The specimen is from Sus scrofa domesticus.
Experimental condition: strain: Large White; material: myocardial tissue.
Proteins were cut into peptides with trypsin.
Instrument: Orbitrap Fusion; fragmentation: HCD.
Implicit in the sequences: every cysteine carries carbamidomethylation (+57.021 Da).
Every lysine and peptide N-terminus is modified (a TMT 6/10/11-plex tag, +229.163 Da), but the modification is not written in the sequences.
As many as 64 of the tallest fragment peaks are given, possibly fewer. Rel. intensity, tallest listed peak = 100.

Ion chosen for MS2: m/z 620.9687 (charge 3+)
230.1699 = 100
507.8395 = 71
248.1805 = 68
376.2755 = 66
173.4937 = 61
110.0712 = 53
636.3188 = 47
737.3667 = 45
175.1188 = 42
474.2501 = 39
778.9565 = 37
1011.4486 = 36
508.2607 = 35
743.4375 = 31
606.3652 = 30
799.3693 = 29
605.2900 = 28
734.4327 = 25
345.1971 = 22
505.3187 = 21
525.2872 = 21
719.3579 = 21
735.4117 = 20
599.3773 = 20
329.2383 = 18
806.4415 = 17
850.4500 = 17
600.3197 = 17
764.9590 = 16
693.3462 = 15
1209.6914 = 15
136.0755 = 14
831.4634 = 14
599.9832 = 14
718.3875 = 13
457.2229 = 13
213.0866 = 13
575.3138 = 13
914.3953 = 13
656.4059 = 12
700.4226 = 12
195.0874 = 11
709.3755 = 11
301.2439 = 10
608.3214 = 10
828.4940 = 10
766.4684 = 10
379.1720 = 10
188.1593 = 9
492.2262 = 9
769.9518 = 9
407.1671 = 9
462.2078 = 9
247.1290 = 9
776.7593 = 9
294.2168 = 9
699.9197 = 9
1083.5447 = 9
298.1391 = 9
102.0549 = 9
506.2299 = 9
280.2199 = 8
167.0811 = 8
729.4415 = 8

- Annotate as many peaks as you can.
  230.17 tag ion, 110.07 imm. H, 636.32 b3, 737.37 b4, 175.12 y1, 474.25 y4, 1011.45 y9, 508.26 b2, 799.37 y7, 605.29 y5, 345.20 b1, 719.36 b4-18, 850.45 b5, 136.08 imm. Y, 457.22 y4-17, 914.40 y8, 709.38 a4, 608.32 a3, 407.17 int PDGH, 506.23 y9^2+

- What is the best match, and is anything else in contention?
  DYQTLPDGHMPAMR (prob. 99%)

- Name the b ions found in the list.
  b1, b2, b3, b4 and b5.

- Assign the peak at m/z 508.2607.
  The m/z 508.2607 peak is b2, meaning the first 2 residues (DY), charge 1+.